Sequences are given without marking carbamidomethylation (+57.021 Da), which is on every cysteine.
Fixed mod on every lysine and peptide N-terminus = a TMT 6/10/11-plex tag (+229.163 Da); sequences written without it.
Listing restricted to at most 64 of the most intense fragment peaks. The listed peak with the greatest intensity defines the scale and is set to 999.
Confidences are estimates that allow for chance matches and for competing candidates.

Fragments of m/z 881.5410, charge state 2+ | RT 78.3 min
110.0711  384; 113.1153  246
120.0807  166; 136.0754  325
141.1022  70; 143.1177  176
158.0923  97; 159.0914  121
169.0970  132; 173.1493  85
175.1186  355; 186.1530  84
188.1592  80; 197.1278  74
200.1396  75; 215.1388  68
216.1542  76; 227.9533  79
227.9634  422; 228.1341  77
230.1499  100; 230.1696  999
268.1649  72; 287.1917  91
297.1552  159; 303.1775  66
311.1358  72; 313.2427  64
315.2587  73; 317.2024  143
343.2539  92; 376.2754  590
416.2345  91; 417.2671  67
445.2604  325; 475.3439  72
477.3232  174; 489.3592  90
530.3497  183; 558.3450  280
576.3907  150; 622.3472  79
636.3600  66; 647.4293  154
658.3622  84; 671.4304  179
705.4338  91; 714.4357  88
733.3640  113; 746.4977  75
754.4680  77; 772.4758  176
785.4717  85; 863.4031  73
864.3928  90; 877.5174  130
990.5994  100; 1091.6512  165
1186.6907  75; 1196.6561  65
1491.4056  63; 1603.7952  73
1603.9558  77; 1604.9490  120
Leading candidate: SQILTLTAEVTK
How sure: 0.99
Modifications: only the fixed ones | Elemental formula: C73[13C]8H142N16[15N]2O24 | Calculated mass: 1761.0653 Da | Intensity explained: 42% | Bond coverage: 10 of 11 | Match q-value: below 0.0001 | Source protein: HECT and RLD domain containing E3 ubiquitin ligase 4, isoform C (Herc4, E8NHA2) | Protein positions: 411-422 | Species: Drosophila melanogaster
Explained peaks: 230.1696 intact tag | 376.2754 y_1 | 445.2604 b_2 | 558.3450 b_3 | 530.3497 a_3 | 671.4304 b_4 | 772.4758 b_5 | 477.3232 y_2 | 1091.6512 y_8 | 576.3907 y_3 | 317.2024 b_1 | 877.5174 y_6 | 990.5994 y_7 | 705.4338 y_4 | 714.4357 y_11-H2O²⁺ | 754.4680 b_5-H2O | 1186.6907 b_9 | 417.2671 a_2

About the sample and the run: Organism(s): Drosophila melanogaster. Conditions of this sample: material: embryos; time: 18-24 h after egg laying; extract: anti-HA immunoprecipitation; mixed conditions: BRWD3-HA IP and Oregon-R control IP, 3 replicates each. Proteolysis: trypsin. Spectra were recorded on Orbitrap Fusion using HCD fragmentation.